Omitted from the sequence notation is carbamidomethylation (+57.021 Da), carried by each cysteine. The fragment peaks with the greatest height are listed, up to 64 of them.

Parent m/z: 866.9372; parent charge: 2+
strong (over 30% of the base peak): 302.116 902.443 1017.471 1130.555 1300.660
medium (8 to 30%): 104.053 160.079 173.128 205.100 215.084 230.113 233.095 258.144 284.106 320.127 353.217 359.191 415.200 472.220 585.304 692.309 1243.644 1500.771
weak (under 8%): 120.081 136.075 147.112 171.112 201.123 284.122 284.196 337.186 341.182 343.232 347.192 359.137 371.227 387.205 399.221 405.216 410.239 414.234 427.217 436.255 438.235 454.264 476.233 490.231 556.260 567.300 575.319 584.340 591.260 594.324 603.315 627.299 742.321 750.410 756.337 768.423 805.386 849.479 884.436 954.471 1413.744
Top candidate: MTSIGILEPLTDEADK (90%)
Elemental formula: C74H125N17O28S
Protein match: RNA-binding protein RO60 (LOC116296927, A0A6P8HZQ9)
Protein positions: 303-318
Precursor neutral mass: 1731.860 Da
Order not shown by the fragments: M1-T2, E8-D15
Ion assignments: 104.053: M immonium | 147.112: y1 | 171.112: internal-IG | 173.128: internal-SI-CO | 201.123: internal-SI | 205.100: a2 | 215.084: b2-H2O | 233.095: b2 | 258.144: internal-SIG | 284.196: internal-IGI | 302.116: b3-H2O | 320.127: b3 | 359.191: internal-TSIG | 371.227: internal-SIGI | 415.200: b4-H2O | 427.217: internal-PLTD | 472.220: b5-H2O | 490.231: b5 | 556.260: internal-PLTDE | 575.319: a6 | 585.304: b6-H2O | 603.315: b6 | 627.299: internal-PLTDEA | 1017.471: y9 | 1130.555: y10 | 1243.644: y11 | 1300.660: y12 | 1413.744: y13 | 1500.771: y14

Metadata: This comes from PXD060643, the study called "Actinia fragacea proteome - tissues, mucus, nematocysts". The sample analysed here came from Actinia fragacea. Sample details: extract: SDT buffer protein extract, trypsin digest. The digestion used trypsin. The experiment used Q Exactive HF as its mass spectrometer.